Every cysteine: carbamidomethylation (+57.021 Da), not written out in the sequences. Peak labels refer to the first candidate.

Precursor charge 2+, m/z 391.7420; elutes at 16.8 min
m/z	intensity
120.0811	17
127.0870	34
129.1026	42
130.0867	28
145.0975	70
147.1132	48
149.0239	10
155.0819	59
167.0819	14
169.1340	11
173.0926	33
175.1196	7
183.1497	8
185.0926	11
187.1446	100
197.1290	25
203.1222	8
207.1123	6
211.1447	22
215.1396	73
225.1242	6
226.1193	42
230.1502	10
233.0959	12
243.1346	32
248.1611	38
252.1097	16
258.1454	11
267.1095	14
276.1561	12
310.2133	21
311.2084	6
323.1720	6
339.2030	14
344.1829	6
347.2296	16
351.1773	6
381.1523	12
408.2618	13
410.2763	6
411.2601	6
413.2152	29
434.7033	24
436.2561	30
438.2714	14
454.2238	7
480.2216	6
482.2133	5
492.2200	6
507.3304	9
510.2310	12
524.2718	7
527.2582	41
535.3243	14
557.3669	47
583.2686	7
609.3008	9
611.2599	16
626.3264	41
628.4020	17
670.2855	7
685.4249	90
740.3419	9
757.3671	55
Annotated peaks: {"a(2)": 127.09, "y(1)-H2O": 129.10, "y(1)-NH3": 130.09, "y(1)": 147.11, "b(2)": 155.08, "b(3)": 226.12, "y(2)-H2O": 230.15, "y(2)": 248.16, "int PLV": 310.21, "b(4)": 323.17, "int GAPL": 339.20, "y(3)": 347.23, "a(5)": 408.26, "int PLVT": 411.26, "b(5)": 436.26, "a(6)": 507.33, "b(6)": 535.32, "y(5)": 557.37, "y(6)": 628.40, "y(7)": 685.42}
Possible sequences:
1. PGAPLVTK 90%
Mods: none
Theoretical neutral mass: 781.4698 Da
Bond coverage: 7 of 7
Observed mass: 781.469 Da
Residues whose order the peaks leave open: none

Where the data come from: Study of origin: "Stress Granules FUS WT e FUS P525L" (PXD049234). Origin (species): Homo sapiens. Cleaved with trypsin. The spectra come from Orbitrap Exploris 480, and fragmentation was by HCD.